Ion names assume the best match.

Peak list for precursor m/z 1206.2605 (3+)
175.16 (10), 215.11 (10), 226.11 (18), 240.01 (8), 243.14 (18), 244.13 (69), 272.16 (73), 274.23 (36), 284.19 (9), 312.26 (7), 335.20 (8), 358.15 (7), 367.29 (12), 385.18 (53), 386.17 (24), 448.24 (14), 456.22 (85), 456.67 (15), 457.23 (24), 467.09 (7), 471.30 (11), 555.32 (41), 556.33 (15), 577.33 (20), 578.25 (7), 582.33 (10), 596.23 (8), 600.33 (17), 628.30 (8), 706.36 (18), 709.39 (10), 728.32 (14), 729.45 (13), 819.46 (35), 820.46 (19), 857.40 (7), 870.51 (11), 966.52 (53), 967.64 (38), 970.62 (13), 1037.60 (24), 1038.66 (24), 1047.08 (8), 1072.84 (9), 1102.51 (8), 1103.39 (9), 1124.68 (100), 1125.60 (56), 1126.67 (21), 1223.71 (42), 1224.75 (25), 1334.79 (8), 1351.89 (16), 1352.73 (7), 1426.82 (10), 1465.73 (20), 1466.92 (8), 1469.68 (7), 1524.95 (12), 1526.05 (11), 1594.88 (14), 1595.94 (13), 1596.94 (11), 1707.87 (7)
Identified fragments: 175.16 -> y1; 244.13 -> a2; 272.16 -> b2; 335.20 -> y2; 367.29 -> b3-H2O; 385.18 -> b3; 448.24 -> y3; 456.22 -> b4; 555.32 -> b5; 556.33 -> b5 13C; 577.33 -> y4; 578.25 -> y4 13C; 706.36 -> y5; 819.46 -> y6; 820.46 -> y6 13C; 966.52 -> y7; 967.64 -> y7 13C; 1037.60 -> y8; 1047.08 -> y18++; 1102.51 -> y19-NH3++ or y19-H2O++; 1124.68 -> y9; 1125.60 -> y9 13C; 1223.71 -> y10; 1224.75 -> y10 13C; 1351.89 -> y11; 1352.73 -> y11 13C; 1465.73 -> y12; 1466.92 -> y12 13C; 1524.95 -> b14; 1526.05 -> b14 13C; 1594.88 -> y13; 1595.94 -> y13 13C; 1707.87 -> y14
Best hit: [Carbamidomethyl]-DVLAVIEKPTGSEQPAGC[Carbamidomethyl]LENQVSAFLEEIC[Carbamidomethyl]R - moderate, 65% or D[Carbamidomethyl]VLAVIEKPTGSEQPAGC[Carbamidomethyl]LENQVSAFLEEIC[Carbamidomethyl]R - very low, 10%
Positional isomers that this scan does not fully resolve.
Precursor neutral mass: 3615.760 Da

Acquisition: The peptides come from proteins digested with trypsin. Ion dissociation was performed by HCD. Low-resolution MS/MS; allow 0.5 m/z on fragment masses.